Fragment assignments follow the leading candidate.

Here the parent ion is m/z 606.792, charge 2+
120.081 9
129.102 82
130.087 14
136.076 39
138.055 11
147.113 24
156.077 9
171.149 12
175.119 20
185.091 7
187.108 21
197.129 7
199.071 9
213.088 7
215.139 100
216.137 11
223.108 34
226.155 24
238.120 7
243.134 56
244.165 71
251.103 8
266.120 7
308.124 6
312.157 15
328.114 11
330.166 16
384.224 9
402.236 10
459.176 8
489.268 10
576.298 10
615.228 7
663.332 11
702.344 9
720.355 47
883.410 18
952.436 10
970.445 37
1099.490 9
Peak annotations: y1 = 147.113; y2 = 244.165; y4 = 402.236; y5 = 489.268; y6 = 576.298; y7 = 663.332; y8 = 720.355; y9 = 883.410; y10 = 970.445; y11 = 1099.490; b2 = 243.134; b3 = 330.166; y1-18 = 129.102; y1-17 = 130.087; y2-18 = 226.155; y4-18 = 384.224; y8-18 = 702.344; y10-18 = 952.436; b3-18 = 312.157; a2 = 215.139; int SY-28 = 223.108; int SY = 251.103; int SYG = 308.124; Imm-Y = 136.076
Putative peptide: IESYGSSSGTPK (confident, 99%)
Chemical formula: C51H81N13O21
Bonds covered: 10 of 11
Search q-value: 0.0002
Precursor neutral mass: 1211.569 Da
Residues whose order the peaks leave open: G9-T10

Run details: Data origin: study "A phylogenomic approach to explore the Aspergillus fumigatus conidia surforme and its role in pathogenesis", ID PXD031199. Sample conditions: material: conidial surface peptides (trypsin shaving); medium: potato dextrose agar. The proteins underwent trypsin digestion. The spectra were recorded on Q Exactive HF.